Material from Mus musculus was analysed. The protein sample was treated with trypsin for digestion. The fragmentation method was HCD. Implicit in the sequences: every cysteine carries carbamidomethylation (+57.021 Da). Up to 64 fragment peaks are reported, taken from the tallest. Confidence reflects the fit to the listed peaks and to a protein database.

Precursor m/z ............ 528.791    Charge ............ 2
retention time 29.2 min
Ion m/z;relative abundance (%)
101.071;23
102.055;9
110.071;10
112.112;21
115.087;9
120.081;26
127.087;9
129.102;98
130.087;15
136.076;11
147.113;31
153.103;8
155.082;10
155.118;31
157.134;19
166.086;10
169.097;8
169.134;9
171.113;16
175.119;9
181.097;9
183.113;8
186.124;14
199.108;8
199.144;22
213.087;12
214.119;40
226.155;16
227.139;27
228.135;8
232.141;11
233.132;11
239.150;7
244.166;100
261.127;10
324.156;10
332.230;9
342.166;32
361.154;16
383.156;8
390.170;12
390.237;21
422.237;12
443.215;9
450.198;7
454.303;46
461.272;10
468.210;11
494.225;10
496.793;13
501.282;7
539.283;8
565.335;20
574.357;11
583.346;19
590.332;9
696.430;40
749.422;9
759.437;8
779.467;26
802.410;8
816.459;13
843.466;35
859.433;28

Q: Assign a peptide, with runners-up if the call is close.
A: GGVM[Oxidation]IEPLPK
Conf.: confident

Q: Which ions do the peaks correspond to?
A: 244.166 is y2, 129.102 is y1-H2O, 454.303 is y4, 696.430 is y6, 214.119 is b3, 843.466 is y7, 147.113 is y1, 227.139 is y2-NH3, 779.467 is y7-CH4SO, 390.237 is y7-CH4SO^2+, 565.335 is y5-H2O, 583.346 is y5, 361.154 is b4, 226.155 is y2-H2O, 130.087 is y1-NH3, 186.124 is a3, 496.793 is parent-CH4SO^2+, 390.170 is int M[Oxidation]IE, 422.237 is y7^2+, 102.055 is imm(E), 749.422 is b8-CH4SO, 539.283 is b6-CH4SO